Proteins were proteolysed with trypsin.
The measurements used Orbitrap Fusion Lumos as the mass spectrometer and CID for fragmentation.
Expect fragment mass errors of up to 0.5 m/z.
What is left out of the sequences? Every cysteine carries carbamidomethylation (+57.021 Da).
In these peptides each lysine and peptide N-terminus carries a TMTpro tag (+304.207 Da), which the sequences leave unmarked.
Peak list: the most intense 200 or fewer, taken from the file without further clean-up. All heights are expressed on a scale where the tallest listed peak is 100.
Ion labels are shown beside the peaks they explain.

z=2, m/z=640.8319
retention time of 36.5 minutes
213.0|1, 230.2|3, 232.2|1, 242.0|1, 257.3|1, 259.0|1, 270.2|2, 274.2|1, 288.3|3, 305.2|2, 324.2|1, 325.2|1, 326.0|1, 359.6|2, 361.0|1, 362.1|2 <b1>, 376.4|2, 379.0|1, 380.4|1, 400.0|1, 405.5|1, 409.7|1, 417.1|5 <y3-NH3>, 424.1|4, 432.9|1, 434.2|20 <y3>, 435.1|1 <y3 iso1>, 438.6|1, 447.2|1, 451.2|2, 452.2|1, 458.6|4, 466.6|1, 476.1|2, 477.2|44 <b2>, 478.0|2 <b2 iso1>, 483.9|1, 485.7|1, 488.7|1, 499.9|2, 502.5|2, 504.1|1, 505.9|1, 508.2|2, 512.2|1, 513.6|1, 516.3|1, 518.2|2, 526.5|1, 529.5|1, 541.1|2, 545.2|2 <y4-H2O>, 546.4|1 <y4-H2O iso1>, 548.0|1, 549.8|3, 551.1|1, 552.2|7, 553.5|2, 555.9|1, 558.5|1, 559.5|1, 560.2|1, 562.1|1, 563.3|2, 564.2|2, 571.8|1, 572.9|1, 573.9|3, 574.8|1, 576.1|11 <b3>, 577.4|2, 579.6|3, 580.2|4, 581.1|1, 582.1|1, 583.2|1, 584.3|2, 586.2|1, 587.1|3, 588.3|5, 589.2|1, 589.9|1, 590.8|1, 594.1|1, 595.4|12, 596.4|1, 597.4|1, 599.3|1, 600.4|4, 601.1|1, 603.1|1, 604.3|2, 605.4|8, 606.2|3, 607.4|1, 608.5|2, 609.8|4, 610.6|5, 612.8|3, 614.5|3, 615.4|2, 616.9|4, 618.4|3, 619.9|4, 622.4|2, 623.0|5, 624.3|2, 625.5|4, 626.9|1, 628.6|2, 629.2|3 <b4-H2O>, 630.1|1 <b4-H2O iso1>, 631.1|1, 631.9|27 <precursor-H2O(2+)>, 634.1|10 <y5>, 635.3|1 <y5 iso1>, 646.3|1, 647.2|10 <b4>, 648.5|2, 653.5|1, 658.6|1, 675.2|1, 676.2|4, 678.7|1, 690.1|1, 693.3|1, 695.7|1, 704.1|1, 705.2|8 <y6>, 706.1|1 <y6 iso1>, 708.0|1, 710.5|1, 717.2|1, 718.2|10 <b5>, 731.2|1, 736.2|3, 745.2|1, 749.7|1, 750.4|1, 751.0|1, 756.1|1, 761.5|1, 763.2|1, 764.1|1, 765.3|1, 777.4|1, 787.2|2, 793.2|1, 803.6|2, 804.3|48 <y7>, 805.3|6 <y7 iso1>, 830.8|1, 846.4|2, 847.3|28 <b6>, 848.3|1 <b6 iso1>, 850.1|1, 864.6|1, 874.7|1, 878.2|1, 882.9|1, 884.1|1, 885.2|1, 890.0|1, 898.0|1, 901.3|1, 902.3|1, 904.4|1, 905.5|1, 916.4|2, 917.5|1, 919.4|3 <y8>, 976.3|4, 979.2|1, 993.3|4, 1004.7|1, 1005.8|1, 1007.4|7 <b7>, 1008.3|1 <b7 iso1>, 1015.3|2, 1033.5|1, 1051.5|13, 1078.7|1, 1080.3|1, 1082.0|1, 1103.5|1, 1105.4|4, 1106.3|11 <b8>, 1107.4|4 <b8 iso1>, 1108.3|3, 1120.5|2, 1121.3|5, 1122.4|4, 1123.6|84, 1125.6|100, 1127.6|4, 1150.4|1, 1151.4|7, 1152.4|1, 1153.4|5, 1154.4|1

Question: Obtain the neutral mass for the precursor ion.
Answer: Mass (neutral) 1279.649 Da, computed as (m/z − 1.00728) × 2.

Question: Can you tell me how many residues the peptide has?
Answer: 9 amino acid residues.

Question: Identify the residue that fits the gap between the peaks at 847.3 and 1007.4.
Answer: The difference is 160.1, which corresponds to cysteine (C) with carbamidomethylation, residue mass 160.0.

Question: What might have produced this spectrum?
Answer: GDVAAECVR
Assignment confidence: 0.99

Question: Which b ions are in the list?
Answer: b1, b2, b3, b4, b5, b6, b7 and b8.